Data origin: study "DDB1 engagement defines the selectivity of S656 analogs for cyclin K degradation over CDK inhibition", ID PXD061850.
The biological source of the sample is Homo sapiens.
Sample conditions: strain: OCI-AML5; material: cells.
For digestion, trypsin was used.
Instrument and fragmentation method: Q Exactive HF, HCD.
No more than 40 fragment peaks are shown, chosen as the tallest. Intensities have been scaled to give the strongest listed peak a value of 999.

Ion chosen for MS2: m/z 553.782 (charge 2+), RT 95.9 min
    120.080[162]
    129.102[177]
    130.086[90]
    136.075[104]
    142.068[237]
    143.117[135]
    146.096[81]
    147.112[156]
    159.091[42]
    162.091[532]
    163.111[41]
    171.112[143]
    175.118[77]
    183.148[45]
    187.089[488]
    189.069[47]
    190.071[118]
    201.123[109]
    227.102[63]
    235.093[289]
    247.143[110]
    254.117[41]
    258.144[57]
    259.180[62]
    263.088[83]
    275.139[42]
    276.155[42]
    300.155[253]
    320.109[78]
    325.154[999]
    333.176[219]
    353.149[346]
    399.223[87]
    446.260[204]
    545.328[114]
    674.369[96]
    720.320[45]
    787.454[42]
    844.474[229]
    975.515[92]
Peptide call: MMGLEVLGEK - high
Molecular formula: C47H83N11O15S2
Calculated monoisotopic mass: 1105.5512 Da
Matched intensity: 36%
Bonds covered: 9 of 9
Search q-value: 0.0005
Protein match: RNA cytosine C(5)-methyltransferase NSUN2 (NSUN2, Q08J23)
Observed mass: 1105.549 Da
Peaks accounted for: 147.112 (y1); 276.155 (y2); 333.176 (y3); 446.260 (y4); 545.328 (y5); 674.369 (y6); 787.454 (y7); 844.474 (y8); 975.515 (y9); 263.088 (b2); 320.109 (b3); 129.102 (y1-H2O); 130.086 (y1-NH3); 258.144 (y2-H2O); 235.093 (a2); 300.155 (int. GLE); 399.223 (int. GLEV)